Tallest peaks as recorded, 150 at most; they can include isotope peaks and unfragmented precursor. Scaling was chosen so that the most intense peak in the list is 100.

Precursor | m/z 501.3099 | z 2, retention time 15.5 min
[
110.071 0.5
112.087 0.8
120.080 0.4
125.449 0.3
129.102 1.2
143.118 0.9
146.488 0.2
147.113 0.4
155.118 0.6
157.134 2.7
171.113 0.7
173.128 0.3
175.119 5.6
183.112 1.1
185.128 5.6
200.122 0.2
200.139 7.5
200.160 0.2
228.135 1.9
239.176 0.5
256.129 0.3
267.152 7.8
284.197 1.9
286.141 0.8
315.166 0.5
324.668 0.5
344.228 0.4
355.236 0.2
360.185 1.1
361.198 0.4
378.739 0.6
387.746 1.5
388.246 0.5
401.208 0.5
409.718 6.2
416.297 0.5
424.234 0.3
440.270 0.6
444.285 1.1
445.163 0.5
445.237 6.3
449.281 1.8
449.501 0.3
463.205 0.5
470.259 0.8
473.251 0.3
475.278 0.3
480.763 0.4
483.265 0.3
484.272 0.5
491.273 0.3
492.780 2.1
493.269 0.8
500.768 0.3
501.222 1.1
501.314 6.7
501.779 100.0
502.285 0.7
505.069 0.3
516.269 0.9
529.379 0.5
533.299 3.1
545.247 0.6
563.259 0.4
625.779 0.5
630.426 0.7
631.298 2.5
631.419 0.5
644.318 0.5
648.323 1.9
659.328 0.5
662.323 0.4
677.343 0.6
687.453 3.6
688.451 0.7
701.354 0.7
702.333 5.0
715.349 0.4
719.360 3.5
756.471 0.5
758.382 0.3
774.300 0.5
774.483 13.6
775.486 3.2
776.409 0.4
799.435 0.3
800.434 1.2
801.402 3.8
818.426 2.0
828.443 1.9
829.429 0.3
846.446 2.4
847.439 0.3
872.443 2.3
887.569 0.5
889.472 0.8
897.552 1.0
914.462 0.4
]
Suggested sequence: NLSGTILKR, 99%
Modifications: none | Calculated monoisotopic mass: 1000.6029 Da | Error: +2.3 ppm | Explained intensity: 18% | Neutral mass: 1000.605 Da | Order not shown by the fragments: L7-K8
Interpreted peaks: y1+ at 175.119, y3+ at 416.297, y4+ at 529.379, y5+ at 630.426, y6+ at 687.453, y6++ at 344.228, y7+ at 774.483, y7++ at 387.746, y8+ at 887.569, y8++ at 444.285, b2+ at 228.135, b3+ at 315.166, y7-H2O+ at 756.471, y7-H2O++ at 378.739, a2+ at 200.139, R-NH3 immonium at 112.087, y7++ M+1 at 388.246, y6+ M+1 at 688.451, y7+ M+1 at 775.486

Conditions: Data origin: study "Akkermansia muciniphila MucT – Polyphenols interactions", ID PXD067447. The sample derives from Akkermansia muciniphila ATCC BAA-835. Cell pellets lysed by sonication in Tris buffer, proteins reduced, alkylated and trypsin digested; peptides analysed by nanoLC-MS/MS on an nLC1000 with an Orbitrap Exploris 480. Recorded for this sample: strain: MucT (ATCC BAA-835); material: cells; medium: basal medium; treatment: vehicle control; time: 21 h. Enzymatic digestion was performed using trypsin. For these measurements the instrument was Orbitrap Exploris 480 and fragmentation was done by HCD.